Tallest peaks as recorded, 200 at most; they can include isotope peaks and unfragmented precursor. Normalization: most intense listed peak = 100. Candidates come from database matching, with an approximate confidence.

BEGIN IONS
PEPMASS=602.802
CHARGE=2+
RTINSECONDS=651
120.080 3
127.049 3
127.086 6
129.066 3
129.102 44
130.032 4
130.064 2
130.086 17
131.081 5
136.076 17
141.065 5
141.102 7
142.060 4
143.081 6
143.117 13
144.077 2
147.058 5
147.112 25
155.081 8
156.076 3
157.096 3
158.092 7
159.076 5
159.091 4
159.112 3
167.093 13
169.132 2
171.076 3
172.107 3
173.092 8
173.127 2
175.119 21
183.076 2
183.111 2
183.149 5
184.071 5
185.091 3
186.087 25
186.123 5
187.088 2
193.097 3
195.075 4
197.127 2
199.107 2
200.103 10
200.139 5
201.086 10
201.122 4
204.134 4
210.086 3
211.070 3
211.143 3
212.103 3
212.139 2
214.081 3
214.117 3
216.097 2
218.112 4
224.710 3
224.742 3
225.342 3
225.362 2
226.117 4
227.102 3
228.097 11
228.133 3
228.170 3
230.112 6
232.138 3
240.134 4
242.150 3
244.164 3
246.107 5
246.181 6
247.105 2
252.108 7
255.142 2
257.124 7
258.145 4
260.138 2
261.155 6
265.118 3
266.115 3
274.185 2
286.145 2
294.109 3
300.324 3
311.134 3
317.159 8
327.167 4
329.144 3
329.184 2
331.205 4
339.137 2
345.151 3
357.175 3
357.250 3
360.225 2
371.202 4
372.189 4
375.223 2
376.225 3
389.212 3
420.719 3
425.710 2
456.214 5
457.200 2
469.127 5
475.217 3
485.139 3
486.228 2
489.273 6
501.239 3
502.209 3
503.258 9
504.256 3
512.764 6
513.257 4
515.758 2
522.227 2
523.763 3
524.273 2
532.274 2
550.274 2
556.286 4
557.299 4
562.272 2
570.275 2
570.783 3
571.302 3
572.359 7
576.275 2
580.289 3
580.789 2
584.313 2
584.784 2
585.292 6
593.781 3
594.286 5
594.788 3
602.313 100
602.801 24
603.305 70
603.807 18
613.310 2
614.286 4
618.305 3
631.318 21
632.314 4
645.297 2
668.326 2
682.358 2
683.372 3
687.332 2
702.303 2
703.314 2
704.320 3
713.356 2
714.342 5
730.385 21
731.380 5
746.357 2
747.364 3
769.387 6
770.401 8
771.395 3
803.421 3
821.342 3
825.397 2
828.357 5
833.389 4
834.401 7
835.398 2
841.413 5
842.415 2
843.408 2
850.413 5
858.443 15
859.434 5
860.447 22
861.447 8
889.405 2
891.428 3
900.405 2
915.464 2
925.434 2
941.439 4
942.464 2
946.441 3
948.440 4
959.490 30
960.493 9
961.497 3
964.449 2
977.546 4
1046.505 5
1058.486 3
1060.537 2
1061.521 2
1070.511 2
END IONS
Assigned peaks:
147.112  y1 +K
246.181  y2 +V
360.225  y3 +N
489.273  y4 +E
618.305  y5 +E
803.421  y7 +GK
860.447  y8 +G
523.763  y9++ +W
159.076  b1 +(cam)-T
345.151  b2 +W
1058.486  b9
129.102  y1-H2O
130.086  y1-NH3
228.170  y2-H2O
843.408  y8-NH3
570.275  b5-NH3
828.357  b7-NH3
131.081  a1
317.159  a2
594.286  prec-NH3++
602.801  prec++
159.091  imm W
594.788  prec-NH3++ iso1
861.447  y8 iso1
Assignment: (cam)-TWGGKEENVK
Confidence in the match: 85%
Competing matches: none of these, probability 15%
Share of listed intensity explained: 18%
Backbone bonds with an ion: 8 of 9
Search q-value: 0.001
Order not shown by the fragments: G4-K5

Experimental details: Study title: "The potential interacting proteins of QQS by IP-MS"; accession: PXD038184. The origin of the sample is Arabidopsis thaliana. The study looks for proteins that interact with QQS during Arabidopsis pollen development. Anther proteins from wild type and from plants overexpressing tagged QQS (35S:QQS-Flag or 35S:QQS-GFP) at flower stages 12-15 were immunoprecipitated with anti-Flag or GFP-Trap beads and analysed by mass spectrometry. Sample conditions: material: anthers; time: flower stage 12-15; extract: immunoprecipitate. The digesting enzyme was trypsin. Which instrument and fragmentation? LTQ and HCD.